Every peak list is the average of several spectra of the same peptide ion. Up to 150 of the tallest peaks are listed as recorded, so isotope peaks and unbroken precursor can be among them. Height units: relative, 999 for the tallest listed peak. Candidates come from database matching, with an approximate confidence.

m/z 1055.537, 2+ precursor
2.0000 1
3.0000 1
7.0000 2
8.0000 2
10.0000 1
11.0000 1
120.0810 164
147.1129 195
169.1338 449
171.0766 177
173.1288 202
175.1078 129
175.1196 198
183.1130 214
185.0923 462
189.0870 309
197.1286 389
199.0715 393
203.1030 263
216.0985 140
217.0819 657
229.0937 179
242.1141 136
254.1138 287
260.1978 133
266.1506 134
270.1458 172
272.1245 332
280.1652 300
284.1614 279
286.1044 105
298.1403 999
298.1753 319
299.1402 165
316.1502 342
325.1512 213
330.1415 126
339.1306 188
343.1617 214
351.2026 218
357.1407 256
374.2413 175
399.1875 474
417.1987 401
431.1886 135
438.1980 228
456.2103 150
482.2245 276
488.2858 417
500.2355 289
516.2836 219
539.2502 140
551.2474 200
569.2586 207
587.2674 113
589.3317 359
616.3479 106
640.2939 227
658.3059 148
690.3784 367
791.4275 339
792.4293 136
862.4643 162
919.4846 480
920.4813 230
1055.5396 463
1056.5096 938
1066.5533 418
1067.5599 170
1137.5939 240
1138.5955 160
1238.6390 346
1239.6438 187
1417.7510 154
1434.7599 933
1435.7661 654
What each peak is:
y(1) +K 147.1129
y(2) +I 260.1978
y(3) +N 374.2413
y(4) +N 488.2858
y(5) +T 589.3317
y(6) +T 690.3784
y(7) +T 791.4275
y(8) +A 862.4643
y(9) +G 919.4846
y(10) +F 1066.5533
y(11) +A 1137.5939
y(12) +T 1238.6390
y(14) +PV 1434.7599
b(2) +DT 217.0819
b(3) +V 316.1502
b(4) +T 417.1987
b(2)-18 199.0715
b(3)-18 298.1403
b(4)-18 399.1875
b(5)-18 500.2355
b(6)-18 587.2674
b(7)-18 658.3059
a(2) 189.0870
precursor^2 1055.5396
int. PV-28 169.1338
int. TT-28 175.1078
int. TT-18 185.0923
int. PV 197.1286
int. TT 203.1030
int. TN 216.0985
int. NN 229.0937
int. PVT-18 280.1652
int. PVT 298.1753
int. TNN 330.1415
int. TTNN 431.1886
int. PVTAF 516.2836
Imm-F 120.0810
b(3)-18 iso1 299.1402
y(7) iso1 792.4293
y(9) iso1 920.4813
y(10) iso1 1067.5599
y(11) iso1 1138.5955
y(12) iso1 1239.6438
y(14) iso1 1435.7661
ID: DTVTTSAPVTAFGATTTNNIK - near certain, 99%
Modified residues: none | Formula: C90H148N24O34 | Calculated monoisotopic mass: 2109.0590 Da | Matched intensity: 70% | Backbone bonds with an ion: 16 of 20 | Protein's organism: Escherichia coli

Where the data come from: Organism: Escherichia coli. Fragmentation technique: HCD.